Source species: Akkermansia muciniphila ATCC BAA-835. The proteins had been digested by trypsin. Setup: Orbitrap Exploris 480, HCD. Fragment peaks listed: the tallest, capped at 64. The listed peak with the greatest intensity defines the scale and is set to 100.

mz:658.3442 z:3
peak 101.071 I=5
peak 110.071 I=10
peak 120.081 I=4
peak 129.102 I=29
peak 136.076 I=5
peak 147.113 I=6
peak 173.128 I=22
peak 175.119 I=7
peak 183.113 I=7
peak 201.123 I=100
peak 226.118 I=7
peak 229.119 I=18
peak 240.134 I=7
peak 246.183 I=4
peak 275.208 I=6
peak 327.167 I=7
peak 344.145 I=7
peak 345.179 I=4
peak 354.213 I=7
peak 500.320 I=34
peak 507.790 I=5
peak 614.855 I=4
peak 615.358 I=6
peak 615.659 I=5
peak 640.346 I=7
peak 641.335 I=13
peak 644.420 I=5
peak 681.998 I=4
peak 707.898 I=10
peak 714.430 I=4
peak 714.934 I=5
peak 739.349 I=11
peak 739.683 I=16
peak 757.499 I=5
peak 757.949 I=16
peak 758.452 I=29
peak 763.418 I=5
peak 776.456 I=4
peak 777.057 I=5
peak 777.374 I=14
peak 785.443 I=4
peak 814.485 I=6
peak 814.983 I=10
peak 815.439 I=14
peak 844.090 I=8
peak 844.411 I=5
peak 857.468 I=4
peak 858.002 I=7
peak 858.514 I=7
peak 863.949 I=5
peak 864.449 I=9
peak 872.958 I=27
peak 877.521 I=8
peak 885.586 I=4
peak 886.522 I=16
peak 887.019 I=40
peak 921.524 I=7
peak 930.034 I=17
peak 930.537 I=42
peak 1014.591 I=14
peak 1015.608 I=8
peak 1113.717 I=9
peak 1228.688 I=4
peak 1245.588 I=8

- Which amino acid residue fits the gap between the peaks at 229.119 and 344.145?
  Observed difference: 115.026. Matching residue: aspartate (D). Residue mass: 115.027.

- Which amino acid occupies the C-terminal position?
  That is lysine (K).

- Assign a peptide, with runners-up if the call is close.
    DLDSQWTIHTYIPQKK, 99%

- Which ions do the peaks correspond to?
    101.071 imm Q
  110.071 imm H
  129.102 y(1)-H2O+
  136.076 imm Y
  147.113 y(1)+
  201.123 a(2)+
  226.118 internal-PQ
  229.119 b(2)+
  275.208 y(2)+
  344.145 b(3)+
  354.213 internal-PQK
  500.320 y(4)+
  507.790 y(8)++
  614.855 y(10)++
  615.358 y(10)++ iso1
  707.898 y(11)++
  763.418 y(12)-NH3++
  776.456 y(6)+
  777.374 b(13)-NH3++
  815.439 y(13)++
  863.949 y(14)-H2O++
  864.449 y(14)-NH3++
  872.958 y(14)++
  877.521 y(7)+
  1014.591 y(8)+
  1228.688 y(10)+

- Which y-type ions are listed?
  y1, y2, y4, y6, y7, y8, y10, y11, y13 and y14.

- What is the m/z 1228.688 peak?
  The ion at m/z 1228.688 is y(10)+, corresponding to the last 10 residues (TIHTYIPQKK), charge 1+.

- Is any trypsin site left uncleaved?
  Yes, 1; the enzyme did not cut after K15.